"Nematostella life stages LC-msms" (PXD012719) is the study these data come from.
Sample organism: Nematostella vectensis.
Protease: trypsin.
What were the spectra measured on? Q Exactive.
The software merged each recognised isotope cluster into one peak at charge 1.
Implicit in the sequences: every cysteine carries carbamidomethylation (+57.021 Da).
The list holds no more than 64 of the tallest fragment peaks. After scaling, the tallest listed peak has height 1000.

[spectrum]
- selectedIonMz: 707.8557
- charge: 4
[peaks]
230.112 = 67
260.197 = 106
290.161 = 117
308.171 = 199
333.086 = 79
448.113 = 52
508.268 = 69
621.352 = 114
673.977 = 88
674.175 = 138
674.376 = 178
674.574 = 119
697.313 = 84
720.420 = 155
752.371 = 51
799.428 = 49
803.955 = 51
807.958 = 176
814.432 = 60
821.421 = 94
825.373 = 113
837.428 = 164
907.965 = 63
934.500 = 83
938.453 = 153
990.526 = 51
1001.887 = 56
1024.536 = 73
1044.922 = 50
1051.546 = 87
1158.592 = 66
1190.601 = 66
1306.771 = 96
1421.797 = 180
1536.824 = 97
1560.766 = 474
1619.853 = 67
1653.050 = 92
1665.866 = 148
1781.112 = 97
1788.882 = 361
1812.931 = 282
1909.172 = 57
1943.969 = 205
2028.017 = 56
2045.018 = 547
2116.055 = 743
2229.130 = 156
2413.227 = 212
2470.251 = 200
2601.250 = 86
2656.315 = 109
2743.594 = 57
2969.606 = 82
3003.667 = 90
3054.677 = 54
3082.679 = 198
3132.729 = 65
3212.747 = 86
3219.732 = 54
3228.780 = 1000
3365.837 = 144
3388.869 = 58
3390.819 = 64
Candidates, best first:
  TAGEGPSLATMFEDDRHLQGVIQSIR [99%]
Monoisotopic mass: 2827.3923 Da | Matched intensity: 33% | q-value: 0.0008 | Protein: AAA+ ATPase domain-containing protein (NEMVEDRAFT_v1g175144, A7SWW2) | Protein's organism: Nematostella vectensis
Annotated peaks:
  1306.77 y11
  1421.80 y12 +D
  1536.82 y13 +D
  1665.87 y14 +E
  1812.93 y15 +F
  1943.97 y16 +M
  2045.02 y17 +T
  2116.06 y18 +A
  2229.13 y19 +L
  1158.59 y20^2 +S
  2413.23 y21 +P
  2470.25 y22 +G
  2656.32 y24 +GE
  230.11 b3 +TAG